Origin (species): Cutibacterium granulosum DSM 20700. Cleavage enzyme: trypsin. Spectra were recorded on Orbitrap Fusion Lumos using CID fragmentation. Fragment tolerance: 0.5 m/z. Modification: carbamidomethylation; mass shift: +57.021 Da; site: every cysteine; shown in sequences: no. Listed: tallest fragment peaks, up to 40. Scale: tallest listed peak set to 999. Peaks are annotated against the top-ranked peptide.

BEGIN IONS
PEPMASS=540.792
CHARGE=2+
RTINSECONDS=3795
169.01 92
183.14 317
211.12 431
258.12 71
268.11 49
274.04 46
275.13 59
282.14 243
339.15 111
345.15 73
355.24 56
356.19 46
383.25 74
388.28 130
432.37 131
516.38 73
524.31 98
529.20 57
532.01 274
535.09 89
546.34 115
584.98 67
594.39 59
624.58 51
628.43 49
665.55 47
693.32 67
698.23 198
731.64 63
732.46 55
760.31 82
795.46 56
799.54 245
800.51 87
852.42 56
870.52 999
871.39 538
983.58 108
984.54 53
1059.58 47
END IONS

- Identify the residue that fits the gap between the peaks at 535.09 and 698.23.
  Taking the difference yields 163.14, in agreement with tyrosine (Y), residue mass 163.06.

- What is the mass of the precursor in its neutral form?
  Result 1079.569 Da; calc: (m/z − 1.00728) × 2.

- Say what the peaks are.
  y4 (388.28); y5 +F (535.09); y5²⁺ (268.11); y6 +Y (698.23); y7 +T (799.54); y8 +A (870.52); y9 +L (983.58); b2 +PL (211.12); b3 +A (282.14); b4 +T (383.25); b5 +Y (546.34); b6 +F (693.32); y8-H2O (852.42); a2 (183.14); a4 (355.24); precursor-H2O²⁺ (532.01); y7 isotope (800.51); y8 isotope (871.39); y9 isotope (984.54)

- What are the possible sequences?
  PLATYFSGPK 99%

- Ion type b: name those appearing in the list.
  b2, b3, b4, b5 and b6.